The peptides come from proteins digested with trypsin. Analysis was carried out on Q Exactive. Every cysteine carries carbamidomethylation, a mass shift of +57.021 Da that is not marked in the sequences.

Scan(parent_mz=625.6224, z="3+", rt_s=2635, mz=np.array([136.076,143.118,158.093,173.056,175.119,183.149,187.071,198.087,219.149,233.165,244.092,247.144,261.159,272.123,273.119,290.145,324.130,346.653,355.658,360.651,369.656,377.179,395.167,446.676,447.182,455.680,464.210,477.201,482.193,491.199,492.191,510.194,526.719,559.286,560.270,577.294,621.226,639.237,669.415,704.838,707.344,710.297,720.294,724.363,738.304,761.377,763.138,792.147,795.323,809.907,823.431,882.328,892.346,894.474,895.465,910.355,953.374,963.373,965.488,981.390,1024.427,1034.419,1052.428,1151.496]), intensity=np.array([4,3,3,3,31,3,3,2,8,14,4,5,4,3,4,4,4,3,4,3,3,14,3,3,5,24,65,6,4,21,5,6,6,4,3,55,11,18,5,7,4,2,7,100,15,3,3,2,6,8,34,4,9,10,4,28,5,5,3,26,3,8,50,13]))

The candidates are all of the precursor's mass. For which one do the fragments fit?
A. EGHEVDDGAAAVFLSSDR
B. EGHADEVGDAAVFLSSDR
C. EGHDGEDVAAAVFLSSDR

The peptide is EGHADEVGDAAVFLSSDR (B). Per candidate, the matched b and y ions number 18 for A, 24 for B and 18 for C.

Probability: 0.99
Peak annotations: 724.363 y6, 464.210 y4, 577.294 y5, 1052.428 b11, 823.431 y7, 175.119 y1, 910.355 b9, 981.390 b10, 455.680 b9++, 491.199 b10++, 639.237 b6, 738.304 b7, 233.165 FL-CO internal, 377.179 y3, 1151.496 b12, 621.226 b6-H2O, 894.474 y8, 892.346 b9-H2O, 219.149 VF-CO internal, 1034.419 b11-H2O, 720.294 b7-H2O, 526.719 b11++, 510.194 b5, 795.323 b8, 247.144 VF internal, 963.373 b10-H2O, 447.182 y4-NH3, 261.159 FL internal, 482.193 b10-H2O++, 324.130 b3, 290.145 y2, 244.092 GDA internal, 273.119 y2-NH3, 559.286 y5-H2O, 395.167 b4, 1024.427 a11, 360.651 b7-H2O++, 158.093 y1-NH3, 173.056 GD internal, 446.676 b9-H2O++, 369.656 b7++, 560.270 y5-NH3, 187.071 b2, 272.123 VGD internal, 198.087 b4++